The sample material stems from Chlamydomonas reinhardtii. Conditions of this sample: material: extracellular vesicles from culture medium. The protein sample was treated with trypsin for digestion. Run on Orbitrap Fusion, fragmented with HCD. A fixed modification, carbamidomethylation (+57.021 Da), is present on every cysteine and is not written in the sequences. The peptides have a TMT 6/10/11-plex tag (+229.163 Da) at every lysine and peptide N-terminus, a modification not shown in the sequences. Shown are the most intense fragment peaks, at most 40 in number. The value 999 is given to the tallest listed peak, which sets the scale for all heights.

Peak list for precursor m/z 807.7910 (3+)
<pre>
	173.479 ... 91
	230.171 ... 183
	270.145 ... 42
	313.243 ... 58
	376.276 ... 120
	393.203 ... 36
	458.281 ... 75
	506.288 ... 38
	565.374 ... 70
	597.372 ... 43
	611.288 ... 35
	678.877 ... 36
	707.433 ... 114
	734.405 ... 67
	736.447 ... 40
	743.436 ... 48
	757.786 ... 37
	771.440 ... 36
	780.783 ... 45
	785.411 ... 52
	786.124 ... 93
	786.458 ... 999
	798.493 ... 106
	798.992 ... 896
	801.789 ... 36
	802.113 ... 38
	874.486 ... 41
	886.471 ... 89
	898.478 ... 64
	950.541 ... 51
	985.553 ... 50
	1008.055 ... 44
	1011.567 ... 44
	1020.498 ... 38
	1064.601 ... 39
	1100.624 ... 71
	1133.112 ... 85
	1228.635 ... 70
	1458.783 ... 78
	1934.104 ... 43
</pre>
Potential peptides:
  LDALEDVQDM(+15.99)EALKK (90%)
Precursor mass error: +2.9 ppm
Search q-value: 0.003
Protein match: Uncharacterized protein (CHLRE_02g084150v5, A0A2K3E0P6)
Position in protein: 2754-2768
Organism: Chlamydomonas reinhardtii
Order not shown by the fragments: L1-D2, A3-E5, Q8-D9, M10-K14
Labelled peaks:
- 376.276: y1 +K
- 597.372: y6++
- 458.281: b2 +LD
- 771.440: b5 +ALE
- 886.471: b6 +D
- 985.553: b7 +V
- 1228.635: b9 +QD
- 565.374: y6-CH4SO++
- 786.458: prec-CH4SO+++
- 801.789: prec-H2O+++
- 802.113: prec-NH3+++
- 230.171: tag ion